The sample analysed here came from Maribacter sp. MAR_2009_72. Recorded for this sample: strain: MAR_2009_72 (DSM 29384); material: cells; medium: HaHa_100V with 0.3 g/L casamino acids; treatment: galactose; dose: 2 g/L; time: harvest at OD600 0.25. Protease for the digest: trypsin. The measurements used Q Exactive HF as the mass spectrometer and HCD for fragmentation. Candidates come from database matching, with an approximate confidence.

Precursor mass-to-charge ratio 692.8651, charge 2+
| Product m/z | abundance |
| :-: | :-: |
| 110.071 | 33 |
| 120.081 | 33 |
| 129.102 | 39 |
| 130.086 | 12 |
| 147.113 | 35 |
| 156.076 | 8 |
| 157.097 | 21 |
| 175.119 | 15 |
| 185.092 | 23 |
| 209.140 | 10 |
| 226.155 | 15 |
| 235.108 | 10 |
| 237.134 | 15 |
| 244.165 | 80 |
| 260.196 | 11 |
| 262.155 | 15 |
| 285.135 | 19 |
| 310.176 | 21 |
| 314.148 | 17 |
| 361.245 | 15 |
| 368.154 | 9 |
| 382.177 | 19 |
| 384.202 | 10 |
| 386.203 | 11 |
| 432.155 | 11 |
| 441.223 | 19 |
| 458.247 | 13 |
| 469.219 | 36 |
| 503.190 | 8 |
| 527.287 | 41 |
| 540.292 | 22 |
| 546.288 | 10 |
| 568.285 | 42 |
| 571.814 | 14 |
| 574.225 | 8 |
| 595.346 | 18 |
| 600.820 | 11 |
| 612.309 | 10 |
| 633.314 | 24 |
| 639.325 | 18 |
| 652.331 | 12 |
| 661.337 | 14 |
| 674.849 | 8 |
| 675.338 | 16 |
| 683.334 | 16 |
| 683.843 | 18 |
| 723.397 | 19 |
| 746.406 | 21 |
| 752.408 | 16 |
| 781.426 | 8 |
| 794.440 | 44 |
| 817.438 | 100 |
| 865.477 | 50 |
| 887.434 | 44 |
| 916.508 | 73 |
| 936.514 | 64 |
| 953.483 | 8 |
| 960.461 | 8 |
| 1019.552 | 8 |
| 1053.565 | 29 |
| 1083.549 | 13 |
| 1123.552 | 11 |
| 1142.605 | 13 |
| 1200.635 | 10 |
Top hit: SPFHVALSGGSTPK
Posterior probability: 99%
Other contenders: none found
Calculated monoisotopic mass: 1383.7147 Da
Mass error: +0.7 ppm
Backbone bonds with an ion: 10 of 13
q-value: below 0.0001
Precursor neutral mass: 1383.716 Da
Fragment assignments: y_1 = 147.113; y_2 = 244.165; y_6 = 546.288; y_7 = 633.314; y_8 = 746.406; y_9 = 817.438; y_10 = 916.508; y_11 = 1053.565; y_11(2+) = 527.287; y_12 = 1200.635; y_12(2+) = 600.820; b_2 = 185.092; b_4 = 469.219; b_5 = 568.285; b_6 = 639.325; b_7 = 752.408; b_10 = 953.483; y_1-H2O = 129.102; y_1-NH3 = 130.086; y_2-H2O = 226.155; b_3-H2O = 314.148; b_12-H2O = 1123.552; a_2 = 157.097; a_4 = 441.223; a_5 = 540.292; internal-HV-CO = 209.140; internal-HV = 237.134; internal-FH = 285.135; internal-FHV = 384.202; immonium H = 110.071; immonium F = 120.081